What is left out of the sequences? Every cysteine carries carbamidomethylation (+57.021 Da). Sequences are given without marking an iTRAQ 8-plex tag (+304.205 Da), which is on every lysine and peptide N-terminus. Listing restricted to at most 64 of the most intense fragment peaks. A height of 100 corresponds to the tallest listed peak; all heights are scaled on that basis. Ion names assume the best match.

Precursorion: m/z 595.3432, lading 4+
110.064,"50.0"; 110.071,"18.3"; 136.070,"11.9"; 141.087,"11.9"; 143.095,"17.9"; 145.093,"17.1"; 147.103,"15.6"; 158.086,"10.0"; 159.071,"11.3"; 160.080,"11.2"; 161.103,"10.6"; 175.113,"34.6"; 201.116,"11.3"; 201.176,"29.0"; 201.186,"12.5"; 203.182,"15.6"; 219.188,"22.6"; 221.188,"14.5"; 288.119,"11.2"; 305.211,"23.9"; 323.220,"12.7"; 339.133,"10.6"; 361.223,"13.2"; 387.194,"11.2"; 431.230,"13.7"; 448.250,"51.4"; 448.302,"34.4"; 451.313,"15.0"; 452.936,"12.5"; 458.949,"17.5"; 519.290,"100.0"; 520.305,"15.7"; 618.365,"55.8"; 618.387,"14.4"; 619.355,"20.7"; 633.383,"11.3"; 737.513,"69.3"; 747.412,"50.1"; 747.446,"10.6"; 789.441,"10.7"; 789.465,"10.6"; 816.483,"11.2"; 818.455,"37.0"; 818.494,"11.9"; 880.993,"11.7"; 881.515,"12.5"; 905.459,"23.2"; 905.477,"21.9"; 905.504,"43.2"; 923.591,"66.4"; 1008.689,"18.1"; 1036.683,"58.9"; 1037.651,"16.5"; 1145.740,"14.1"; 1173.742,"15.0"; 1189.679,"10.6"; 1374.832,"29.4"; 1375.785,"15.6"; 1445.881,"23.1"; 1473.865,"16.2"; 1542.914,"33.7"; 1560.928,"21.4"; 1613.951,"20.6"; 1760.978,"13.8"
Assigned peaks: {"361.22": "y3", "448.25": "y4", "519.29": "y5", "618.37": "y6", "747.41": "y7", "818.46": "y8", "905.48": "y9", "737.51": "b1", "923.59": "b2", "1036.68": "b3", "1173.74": "b4", "1374.83": "b6", "458.95": "b6+++", "1473.87": "b7", "1560.93": "b8", "816.48": "b9++", "1760.98": "b10", "880.99": "b10++", "431.23": "y4-NH3", "1542.91": "b8-H2O", "1613.95": "b9-H2O", "1008.69": "a3", "1145.74": "a4", "1189.68": "p++", "288.12": "int. SAE", "110.07": "imm(H)"}
ID: KWIHSNVSAEVASSVR, 99%
Modified residues: only the fixed ones; Elemental formula: C91[13C]14H172N30[15N]2O30; Monoisotopic mass: 2377.3328 Da; Intensity explained: 55%; Bond coverage: 12 of 15; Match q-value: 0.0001

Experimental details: The material is from Arachis hypogaea. The sample: run type: fraction series; material: shell; extract: high-pH reversed-phase peptide fraction; itraq channels: mixed treatment conditions. Digestion: trypsin. Source instrument: TripleTOF 5600.